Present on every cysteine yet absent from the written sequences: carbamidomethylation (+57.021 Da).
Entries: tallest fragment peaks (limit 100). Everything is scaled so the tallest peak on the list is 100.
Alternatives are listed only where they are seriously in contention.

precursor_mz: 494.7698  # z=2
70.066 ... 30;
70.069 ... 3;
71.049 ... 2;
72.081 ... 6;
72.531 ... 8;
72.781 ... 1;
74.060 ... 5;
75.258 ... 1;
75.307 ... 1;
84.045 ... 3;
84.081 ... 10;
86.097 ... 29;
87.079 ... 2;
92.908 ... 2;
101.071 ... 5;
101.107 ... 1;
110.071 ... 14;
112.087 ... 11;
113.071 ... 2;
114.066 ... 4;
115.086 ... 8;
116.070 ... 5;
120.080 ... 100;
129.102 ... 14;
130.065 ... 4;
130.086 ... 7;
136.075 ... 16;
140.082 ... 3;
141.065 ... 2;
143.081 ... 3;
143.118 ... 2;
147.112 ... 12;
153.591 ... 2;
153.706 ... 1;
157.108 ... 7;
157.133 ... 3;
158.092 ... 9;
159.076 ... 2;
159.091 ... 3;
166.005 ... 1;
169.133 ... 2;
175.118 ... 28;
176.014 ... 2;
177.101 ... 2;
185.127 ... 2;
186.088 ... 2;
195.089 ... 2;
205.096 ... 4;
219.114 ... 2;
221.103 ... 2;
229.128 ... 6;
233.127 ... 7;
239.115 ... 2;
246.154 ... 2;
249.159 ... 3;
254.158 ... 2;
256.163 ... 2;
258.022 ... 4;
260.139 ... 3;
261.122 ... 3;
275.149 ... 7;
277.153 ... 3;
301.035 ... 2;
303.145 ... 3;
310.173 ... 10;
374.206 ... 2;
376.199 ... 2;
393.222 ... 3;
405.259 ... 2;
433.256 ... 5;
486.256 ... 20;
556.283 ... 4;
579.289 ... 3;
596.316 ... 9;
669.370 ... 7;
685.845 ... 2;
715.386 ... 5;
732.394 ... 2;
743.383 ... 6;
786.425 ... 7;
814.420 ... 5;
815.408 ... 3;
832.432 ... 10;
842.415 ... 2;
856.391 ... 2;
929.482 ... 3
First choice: RYLYFAR
Reliability: 99%
Chemical formula: C48H69N13O10 | Theoretical neutral mass: 987.5290 Da | Precursor mass error: -4.0 ppm | Matched intensity: 55% | Bond coverage: 6 of 6 | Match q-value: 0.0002 | Source protein: Rubrerythrin (rbr, A0A0K2GJA4) | Protein positions: 27-33
Fragment assignments: {"175.12": "y1+", "246.15": "y2+", "393.22": "y3+", "556.28": "y4+", "669.37": "y5+", "832.43": "y6+", "433.26": "b3+", "596.32": "b4+", "743.38": "b5+", "814.42": "b6+", "157.11": "y1-H2O+", "158.09": "y1-NH3+", "229.13": "y2-NH3+", "376.20": "y3-NH3+", "815.41": "y6-NH3+", "303.15": "b2-NH3+", "579.29": "b4-NH3+", "405.26": "a3+", "715.39": "a5+", "786.43": "a6+", "486.26": "p-NH3++", "219.11": "internal-FA", "249.16": "internal-YL-CO", "277.15": "internal-YL", "86.10": "immonium L/I", "112.09": "immonium R-NH3", "120.08": "immonium F", "136.08": "immonium Y"}

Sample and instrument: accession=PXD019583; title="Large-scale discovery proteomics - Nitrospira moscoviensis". The sample derives from Nitrospira moscoviensis. Protein cleavage by trypsin. Source instrument: Q Exactive.